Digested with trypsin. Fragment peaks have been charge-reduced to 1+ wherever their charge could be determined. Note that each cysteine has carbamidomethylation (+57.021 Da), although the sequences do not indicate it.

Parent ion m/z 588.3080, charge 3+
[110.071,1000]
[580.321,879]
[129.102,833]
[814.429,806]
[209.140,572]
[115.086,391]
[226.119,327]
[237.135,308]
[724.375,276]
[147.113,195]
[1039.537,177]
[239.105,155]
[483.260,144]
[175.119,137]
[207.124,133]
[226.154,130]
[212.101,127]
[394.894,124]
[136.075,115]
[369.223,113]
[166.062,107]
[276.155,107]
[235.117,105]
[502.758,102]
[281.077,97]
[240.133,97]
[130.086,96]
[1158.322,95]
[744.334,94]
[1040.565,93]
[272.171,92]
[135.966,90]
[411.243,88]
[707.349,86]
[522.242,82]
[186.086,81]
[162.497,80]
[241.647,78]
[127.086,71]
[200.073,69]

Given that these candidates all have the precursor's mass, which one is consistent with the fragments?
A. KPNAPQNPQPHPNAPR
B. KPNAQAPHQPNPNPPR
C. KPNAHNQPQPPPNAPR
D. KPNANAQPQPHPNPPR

D fits best. For the b and y ions, the match counts are 4 for A, 7 for B, 4 for C and 9 for D.

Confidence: firm, 99%
Assignments: y_1 at 175.119, y_2 at 272.171, y_3 at 369.223, y_4 at 483.260, y_5 at 580.321, y_7 at 814.429, y_9 at 1039.537, b_2 at 226.154, b_7 at 724.375, b_7-NH3 at 707.349, internal-NA at 186.086, internal-PH-CO at 207.124, internal-PN at 212.101, internal-QP at 226.119, internal-PH at 235.117, H immonium at 110.071